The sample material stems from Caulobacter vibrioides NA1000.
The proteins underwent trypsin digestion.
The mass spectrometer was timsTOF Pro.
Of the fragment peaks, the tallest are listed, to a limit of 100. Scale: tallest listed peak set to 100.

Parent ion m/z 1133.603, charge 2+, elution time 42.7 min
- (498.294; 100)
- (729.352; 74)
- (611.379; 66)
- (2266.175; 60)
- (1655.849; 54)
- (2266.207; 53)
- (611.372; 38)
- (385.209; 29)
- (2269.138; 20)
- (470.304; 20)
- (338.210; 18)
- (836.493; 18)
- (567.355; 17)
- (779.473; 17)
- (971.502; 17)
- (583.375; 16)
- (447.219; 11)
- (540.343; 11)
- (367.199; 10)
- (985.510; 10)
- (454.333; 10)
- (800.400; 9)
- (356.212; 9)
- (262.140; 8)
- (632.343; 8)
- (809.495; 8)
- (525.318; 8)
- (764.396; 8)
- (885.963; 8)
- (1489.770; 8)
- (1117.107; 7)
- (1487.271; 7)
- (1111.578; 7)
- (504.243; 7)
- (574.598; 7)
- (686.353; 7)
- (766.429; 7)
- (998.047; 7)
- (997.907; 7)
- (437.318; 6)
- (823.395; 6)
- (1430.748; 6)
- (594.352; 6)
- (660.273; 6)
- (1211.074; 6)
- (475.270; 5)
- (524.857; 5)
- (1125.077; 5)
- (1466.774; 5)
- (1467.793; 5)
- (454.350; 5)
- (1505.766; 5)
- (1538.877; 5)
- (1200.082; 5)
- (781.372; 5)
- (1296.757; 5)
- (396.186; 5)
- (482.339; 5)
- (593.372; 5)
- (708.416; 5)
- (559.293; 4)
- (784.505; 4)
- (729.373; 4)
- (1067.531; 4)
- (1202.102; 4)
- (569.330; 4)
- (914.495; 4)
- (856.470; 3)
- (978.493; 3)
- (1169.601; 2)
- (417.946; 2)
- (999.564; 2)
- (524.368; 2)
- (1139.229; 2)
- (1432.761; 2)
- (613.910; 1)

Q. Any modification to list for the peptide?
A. No modification to report.

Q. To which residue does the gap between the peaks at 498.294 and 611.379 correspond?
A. Taking the difference yields 113.085, in agreement with leucine or isoleucine (L/I), residue mass 113.084.

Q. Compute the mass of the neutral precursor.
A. A neutral mass of 2265.191 Da follows from (m/z − 1.00728) × 2.

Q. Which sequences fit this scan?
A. AAELLLPAGPTYVGLAPGAGGQDK
Assignment confidence: 99%

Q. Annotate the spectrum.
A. 262.140 -> y2 | 367.199 -> b4-H2O | 385.209 -> b4 | 447.219 -> y4 | 498.294 -> b5 | 504.243 -> y5 | 593.372 -> b6-H2O | 611.379 -> b6 | 708.416 -> b7 | 729.352 -> y8 | 779.473 -> b8 | 800.400 -> y9 | 836.493 -> b9 | 998.047 -> y21^2+ | 1125.077 -> p-NH3^2+ | 1430.748 -> y15 | 1655.849 -> y18 | 2266.207 -> p

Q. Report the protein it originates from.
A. ADP-heptose LPS heptosyltransferase (CCNA_01930, A0A0H3C9G5), residues 158 to 181.